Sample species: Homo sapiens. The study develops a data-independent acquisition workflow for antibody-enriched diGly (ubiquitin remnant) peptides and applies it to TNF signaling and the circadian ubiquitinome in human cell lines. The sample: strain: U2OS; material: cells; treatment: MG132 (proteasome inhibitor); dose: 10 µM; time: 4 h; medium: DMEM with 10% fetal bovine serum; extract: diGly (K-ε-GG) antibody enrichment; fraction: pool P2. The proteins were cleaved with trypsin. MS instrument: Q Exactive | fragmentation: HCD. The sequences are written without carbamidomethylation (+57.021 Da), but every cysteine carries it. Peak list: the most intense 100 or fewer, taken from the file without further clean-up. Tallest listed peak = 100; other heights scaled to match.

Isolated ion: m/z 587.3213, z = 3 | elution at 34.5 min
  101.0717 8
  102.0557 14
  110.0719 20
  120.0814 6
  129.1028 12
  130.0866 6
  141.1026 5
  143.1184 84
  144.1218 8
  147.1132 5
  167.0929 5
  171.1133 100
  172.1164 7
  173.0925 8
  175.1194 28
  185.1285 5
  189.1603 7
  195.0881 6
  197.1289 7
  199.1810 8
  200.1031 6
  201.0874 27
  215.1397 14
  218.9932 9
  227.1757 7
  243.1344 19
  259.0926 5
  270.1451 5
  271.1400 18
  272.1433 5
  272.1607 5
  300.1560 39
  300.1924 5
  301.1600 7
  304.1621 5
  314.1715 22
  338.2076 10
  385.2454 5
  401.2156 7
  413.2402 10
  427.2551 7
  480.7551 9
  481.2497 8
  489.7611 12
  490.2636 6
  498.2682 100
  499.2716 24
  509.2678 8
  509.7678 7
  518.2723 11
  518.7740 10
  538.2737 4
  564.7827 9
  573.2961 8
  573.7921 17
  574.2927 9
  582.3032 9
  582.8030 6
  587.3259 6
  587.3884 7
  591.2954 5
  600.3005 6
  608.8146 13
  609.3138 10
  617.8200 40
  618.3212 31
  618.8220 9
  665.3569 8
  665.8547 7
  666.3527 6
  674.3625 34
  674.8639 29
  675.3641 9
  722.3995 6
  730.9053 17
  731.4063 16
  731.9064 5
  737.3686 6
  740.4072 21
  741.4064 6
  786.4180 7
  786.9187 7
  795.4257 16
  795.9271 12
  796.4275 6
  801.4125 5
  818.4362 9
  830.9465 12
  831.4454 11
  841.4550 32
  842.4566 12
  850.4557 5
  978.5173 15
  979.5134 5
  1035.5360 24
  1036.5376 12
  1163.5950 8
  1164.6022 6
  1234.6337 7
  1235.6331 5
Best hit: VAELLAQGHTK[+114.0429]PPER (99%)
Modifications: a diglycine remnant of ubiquitin on K11; Precursor mass error: +2.5 ppm; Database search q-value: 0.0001; Observed mass: 1758.942 Da; Order not fixed by the main ion series: none
Identified fragments:
498.2682	y4
171.1133	b2
143.1184	a2
617.8200	y10(2+)
300.1560	b3
674.3625	y11(2+)
841.4550	y6
618.3212	y10(2+) 13C
674.8639	y11(2+) 13C
175.1194	y1
201.0874	int(AE)
1035.5360	y8
499.2716	y4 13C
314.1715	int(AEL)
740.4072	y5
110.0719	imm. H
243.1344	int(EL)
573.7921	y9-NH3(2+)
730.9053	y12(2+)
731.4063	y12(2+) 13C
795.4257	y13(2+)
978.5173	y7
102.0557	imm. E
215.1397	int(EL-CO)
608.8146	y10-H2O(2+)
830.9465	y14(2+)
842.4566	y6 13C
1036.5376	y8 13C
795.9271	y13(2+) 13C
489.7611	y7(2+)
831.4454	y14(2+) 13C
518.2723	y8(2+)
413.2402	b4
518.7740	y8(2+) 13C
609.3138	y10-H2O(2+) 13C
574.2927	y9-NH3(2+) 13C
480.7551	y7-H2O(2+)
675.3641	y11(2+) 13C2
582.3032	y9(2+)
618.8220	y10(2+) 13C2
573.2961	y9-H2O(2+)
199.1810	int(LL-CO)
509.2678	y8-H2O(2+)
101.0717	imm. Q
665.3569	y11-H2O(2+)
1163.5950	y9
481.2497	int(HTK[+114.0429])
173.0925	int(AE-CO)
144.1218	a2 13C
665.8547	y11-H2O(2+) 13C
786.4180	y13-H2O(2+)
786.9187	y13-H2O(2+) 13C
401.2156	y3
301.1600	b3 13C
509.7678	y8-H2O(2+) 13C
172.1164	b2 13C
427.2551	int(AELL)
1234.6337	y10
227.1757	int(LL)
200.1031	int(AQ)
490.2636	y7(2+) 13C
796.4275	y13(2+) 13C2
1164.6022	y9 13C
582.8030	y9(2+) 13C
741.4064	y5 13C
722.3995	y5-H2O
195.0881	int(GH)
587.3259	p(3+)
666.3527	y11-H2O(2+) 13C2
979.5134	y7 13C
1235.6331	y10 13C
731.9064	y12(2+) 13C2
385.2454	a4
185.1285	int(LA)
167.0929	int(GH-CO)
304.1621	y2
272.1607	a3
538.2737	int(GHTK[+114.0429])